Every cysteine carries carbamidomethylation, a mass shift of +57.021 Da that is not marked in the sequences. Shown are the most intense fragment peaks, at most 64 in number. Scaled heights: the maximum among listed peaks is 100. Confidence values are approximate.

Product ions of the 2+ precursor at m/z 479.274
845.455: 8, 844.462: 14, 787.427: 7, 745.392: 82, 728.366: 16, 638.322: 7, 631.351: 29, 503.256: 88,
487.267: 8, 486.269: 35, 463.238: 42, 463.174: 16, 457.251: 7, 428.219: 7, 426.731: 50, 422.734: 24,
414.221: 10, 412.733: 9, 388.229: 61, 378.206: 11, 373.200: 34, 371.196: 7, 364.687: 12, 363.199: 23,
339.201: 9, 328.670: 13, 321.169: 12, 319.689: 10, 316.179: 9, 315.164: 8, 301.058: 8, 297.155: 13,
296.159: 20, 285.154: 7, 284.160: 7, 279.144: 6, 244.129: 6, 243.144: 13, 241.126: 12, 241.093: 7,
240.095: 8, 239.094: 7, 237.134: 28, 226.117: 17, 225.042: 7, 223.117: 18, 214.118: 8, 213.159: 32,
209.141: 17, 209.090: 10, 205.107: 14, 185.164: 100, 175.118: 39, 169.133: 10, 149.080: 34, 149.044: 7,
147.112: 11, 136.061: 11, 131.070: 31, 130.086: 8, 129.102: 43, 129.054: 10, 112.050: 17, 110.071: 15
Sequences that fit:
1. IVNKN[Deamidated]NVR, probability 0.99
Calculated mass: 956.5403 Da; Protein: Hepatocyte growth factor receptor (MET, P08581); Position in protein: 377-384; Taxon: Homo sapiens; Precursor neutral mass: 956.533 Da; Residues whose order the peaks leave open: N6-V7
Fragment ions: 175.118 y1; 388.229 y3; 503.256 y4; 631.351 y5; 316.179 y5(2+); 745.392 y6; 373.200 y6(2+); 844.462 y7; 422.734 y7(2+); 213.159 b2; 728.366 y6-NH3; 364.687 y6-NH3(2+); 414.221 y7-NH3(2+); 185.164 a2; 214.118 VN internal; 243.144 NK internal; 244.129 KN[Deamidated] internal

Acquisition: The biological source of the sample is Homo sapiens. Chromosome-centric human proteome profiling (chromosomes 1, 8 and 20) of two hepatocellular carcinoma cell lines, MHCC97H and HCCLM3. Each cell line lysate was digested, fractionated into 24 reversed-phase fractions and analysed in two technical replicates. Sample conditions: run type: fraction series; strain: MHCC97H; material: cells; health: hepatocellular carcinoma; method: Q Exactive, data-dependent LC-MS/MS. Acquired with HCD fragmentation.